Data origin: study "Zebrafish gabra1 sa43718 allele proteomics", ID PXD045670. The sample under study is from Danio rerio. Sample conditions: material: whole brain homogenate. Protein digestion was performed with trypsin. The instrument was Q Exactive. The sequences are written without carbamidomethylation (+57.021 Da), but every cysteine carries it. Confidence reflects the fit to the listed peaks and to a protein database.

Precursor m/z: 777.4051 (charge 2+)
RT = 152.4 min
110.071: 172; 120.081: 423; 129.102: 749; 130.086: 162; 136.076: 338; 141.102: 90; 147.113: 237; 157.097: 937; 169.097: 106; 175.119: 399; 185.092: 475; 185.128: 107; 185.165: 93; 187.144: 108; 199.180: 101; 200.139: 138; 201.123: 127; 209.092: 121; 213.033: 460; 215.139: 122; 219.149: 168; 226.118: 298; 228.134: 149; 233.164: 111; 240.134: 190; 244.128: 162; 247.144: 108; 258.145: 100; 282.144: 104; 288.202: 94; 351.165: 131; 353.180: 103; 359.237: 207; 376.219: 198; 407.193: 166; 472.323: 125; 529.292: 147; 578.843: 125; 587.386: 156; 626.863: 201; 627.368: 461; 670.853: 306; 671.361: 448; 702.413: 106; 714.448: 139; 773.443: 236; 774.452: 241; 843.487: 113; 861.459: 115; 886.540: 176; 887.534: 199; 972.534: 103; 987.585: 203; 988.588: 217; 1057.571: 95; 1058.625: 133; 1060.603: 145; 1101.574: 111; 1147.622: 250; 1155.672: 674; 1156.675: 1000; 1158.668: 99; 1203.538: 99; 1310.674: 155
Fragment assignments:
147.113: y1+ +K
376.219: y3+ +TQ
1147.622: y10+
1310.674: y11+ +Y
244.128: b2+ +DK
407.193: b3+ +Y
129.102: y1-H2O+
130.086: y1-NH3+
258.145: y2-NH3+
226.118: b2-H2O+
136.076: imm Y
Ranked matches:
1) DKYSTVEELITQK | strong
Elemental formula: C68H112N16O25 | Monoisotopic mass: 1552.7985 Da | Precursor error: -1.8 ppm | Bonds covered: 4 of 12 | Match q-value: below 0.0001 | Protein: Laminin subunit beta-1 (lamb1a, Q8JHV7) | Taxon: Danio rerio | Stretches of unproven order: D1-K2, S4-I10, T11-Q12